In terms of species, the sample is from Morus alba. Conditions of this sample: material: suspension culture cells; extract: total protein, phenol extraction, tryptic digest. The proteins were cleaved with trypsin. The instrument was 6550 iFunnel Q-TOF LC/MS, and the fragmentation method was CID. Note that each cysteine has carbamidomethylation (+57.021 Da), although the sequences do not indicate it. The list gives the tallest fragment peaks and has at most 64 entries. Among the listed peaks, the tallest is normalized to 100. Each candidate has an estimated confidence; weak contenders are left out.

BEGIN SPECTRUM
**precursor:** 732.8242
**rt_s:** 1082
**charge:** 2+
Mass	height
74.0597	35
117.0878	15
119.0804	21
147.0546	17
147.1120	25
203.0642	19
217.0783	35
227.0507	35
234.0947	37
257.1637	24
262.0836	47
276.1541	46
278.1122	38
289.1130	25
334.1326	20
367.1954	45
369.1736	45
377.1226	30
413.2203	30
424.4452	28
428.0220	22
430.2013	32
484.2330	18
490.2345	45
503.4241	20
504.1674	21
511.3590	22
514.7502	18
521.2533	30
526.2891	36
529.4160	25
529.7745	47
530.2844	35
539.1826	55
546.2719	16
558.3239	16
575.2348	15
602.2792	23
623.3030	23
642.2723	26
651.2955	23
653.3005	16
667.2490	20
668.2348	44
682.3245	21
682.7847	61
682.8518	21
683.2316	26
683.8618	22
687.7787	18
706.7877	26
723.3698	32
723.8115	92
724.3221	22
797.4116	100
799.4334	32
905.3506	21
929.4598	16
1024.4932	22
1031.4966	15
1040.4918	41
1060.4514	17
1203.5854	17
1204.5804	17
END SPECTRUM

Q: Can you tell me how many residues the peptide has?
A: The peptide is 12 residues long.

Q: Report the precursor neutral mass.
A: M = (m/z − 1.00728) × 2 = 1463.634 Da.

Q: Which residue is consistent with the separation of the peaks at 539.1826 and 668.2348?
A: Gap 129.0522: glutamate (E), residue mass 129.0426.

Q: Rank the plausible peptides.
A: TCYNEPSSLHEK
Match confidence: 0.99

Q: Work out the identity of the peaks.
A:
y1	147.1120
y2	276.1541
y3	413.2203
y4	526.2891
y7	797.4116
y9	1040.4918
y10	1203.5854
y10(2+)	602.2792
b2	262.0836
b4	539.1826
b5	668.2348
a1	74.0597
a2	234.0947
prec-18(2+)	723.8115
prec-17(2+)	724.3221
y10 iso1	1204.5804

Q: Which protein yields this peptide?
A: Hsp70-binding protein 1 (L484_009458, W9RWP5, Morus notabilis), residues 307 to 318.